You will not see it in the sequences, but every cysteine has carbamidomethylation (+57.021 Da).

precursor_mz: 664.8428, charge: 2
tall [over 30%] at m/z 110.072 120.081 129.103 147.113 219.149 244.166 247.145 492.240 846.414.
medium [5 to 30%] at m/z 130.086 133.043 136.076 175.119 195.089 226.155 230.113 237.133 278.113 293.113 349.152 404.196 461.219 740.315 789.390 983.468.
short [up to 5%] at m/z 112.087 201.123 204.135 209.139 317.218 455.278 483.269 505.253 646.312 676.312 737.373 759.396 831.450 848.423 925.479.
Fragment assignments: 110.072 H immonium | 120.081 F immonium | 129.103 y1-18 | 130.086 y1-17 | 133.043 C(cam) immonium | 147.113 y1 | 195.089 int(HG) | 201.123 int(SI) | 209.139 int(VH-28) | 219.149 a2 | 226.155 y2-18 | 237.133 int(VH) | 244.166 y2 | 247.145 b2 | 404.196 y3 | 455.278 a4 | 461.219 y4 | 483.269 b4 | 492.240 y10(2+) | 737.373 b8-18 | 789.390 y8 | 846.414 y9 | 983.468 y10
ID: VFVHGGASIGCPK
Reliability: 99%
Other candidates: none close
Mods: only the fixed ones
Molecular formula: C59H93N17O16S
Precursor error: +0.3 ppm
Explained intensity: 82%
Measured neutral mass: 1327.671 Da
Order not shown by the fragments: V1-F2, G6-I9

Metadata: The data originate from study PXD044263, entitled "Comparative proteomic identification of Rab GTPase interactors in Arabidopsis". Source organism: Arabidopsis thaliana. Proteins were cut into peptides with trypsin. Source instrument: Q Exactive.